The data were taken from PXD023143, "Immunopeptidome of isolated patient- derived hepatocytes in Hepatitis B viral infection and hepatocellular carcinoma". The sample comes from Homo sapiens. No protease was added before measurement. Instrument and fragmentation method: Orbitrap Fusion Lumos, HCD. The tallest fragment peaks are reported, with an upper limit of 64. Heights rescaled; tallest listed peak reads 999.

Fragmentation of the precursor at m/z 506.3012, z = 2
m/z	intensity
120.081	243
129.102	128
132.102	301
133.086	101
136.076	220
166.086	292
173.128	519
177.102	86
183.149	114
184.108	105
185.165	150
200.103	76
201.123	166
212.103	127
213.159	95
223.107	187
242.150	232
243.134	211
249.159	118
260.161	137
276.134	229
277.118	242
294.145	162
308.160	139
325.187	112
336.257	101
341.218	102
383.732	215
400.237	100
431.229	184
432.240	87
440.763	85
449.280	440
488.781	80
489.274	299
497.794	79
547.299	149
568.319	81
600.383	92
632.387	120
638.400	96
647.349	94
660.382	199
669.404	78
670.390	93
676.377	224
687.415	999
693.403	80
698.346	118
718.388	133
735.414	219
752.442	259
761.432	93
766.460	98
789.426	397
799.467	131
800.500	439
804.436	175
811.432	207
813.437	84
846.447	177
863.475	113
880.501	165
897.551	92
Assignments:
  132.102 y1
  184.108 a2
  212.103 b2
  242.150 y2-H2O
  243.134 y2-NH3
  260.161 y2
  308.160 b3-NH3
  325.187 b3
  432.240 b8-NH3²⁺
  440.763 y8-NH3²⁺
  449.280 y8²⁺
  568.319 b5
  600.383 y5
  638.400 PISRLA internal
  669.404 y6-H2O
  670.390 y6-NH3
  687.415 y6
  735.414 b7-NH3
  752.442 b7
  800.500 y7
  863.475 b8-NH3
  880.501 b8
  897.551 y8
Suggested sequence: NPISRLAQI
Confidence in the match: near certain, 99%
Mass error: +0.6 ppm
Matched intensity: 41%
Neutral mass: 1010.588 Da